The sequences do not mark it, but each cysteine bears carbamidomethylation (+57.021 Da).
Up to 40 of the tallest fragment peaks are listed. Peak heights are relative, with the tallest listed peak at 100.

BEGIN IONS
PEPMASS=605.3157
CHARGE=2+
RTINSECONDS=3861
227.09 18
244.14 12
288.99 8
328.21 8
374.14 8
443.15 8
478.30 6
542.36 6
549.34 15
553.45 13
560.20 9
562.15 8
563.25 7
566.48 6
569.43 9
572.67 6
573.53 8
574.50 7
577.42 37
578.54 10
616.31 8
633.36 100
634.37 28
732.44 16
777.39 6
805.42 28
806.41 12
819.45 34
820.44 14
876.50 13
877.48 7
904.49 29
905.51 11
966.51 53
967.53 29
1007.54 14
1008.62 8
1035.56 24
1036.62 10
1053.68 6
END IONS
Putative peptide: SRFSVPMVMR, confident
PTMs: none
Formula: C52H88N16O13S2
Monoisotopic mass: 1208.6158 Da
Mass error: +0.8 ppm
Share of listed intensity explained: 81%
Protein: Pyruvate dehydrogenase (Lipoamide) e1-beta chain (pdhB, Q601D8)
Protein positions: 112-121
Organism: Mesomycoplasma hyopneumoniae
Measured neutral mass: 1208.617 Da
Interpreted peaks:
633.36 → y5
732.44 → y6
819.45 → y7
966.51 → y8
244.14 → b2
478.30 → b4
577.42 → b5
805.42 → b7
904.49 → b8
1035.56 → b9
616.31 → y5-NH3
227.09 → b2-NH3
374.14 → b3-NH3
549.34 → a5
777.39 → a7
876.50 → a8
1007.54 → a9
578.54 → b5 isotope
634.37 → y5 isotope
806.41 → b7 isotope
820.44 → y7 isotope
905.51 → b8 isotope
967.53 → y8 isotope
1036.62 → b9 isotope

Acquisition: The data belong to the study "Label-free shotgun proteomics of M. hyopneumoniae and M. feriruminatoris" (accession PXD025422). Organisms in this study: Mesomycoplasma hyopneumoniae 232 and Mycoplasma feriruminatoris. The sample: strain: 232; material: cells; medium: Hayflick medium without glucose with 0.5% sodium pyruvate; time: 48 h growth. Enzymatic digestion was performed using trypsin. Measured on LTQ Orbitrap Velos (CID). Fragment masses are of low resolution, good to about 0.5 m/z.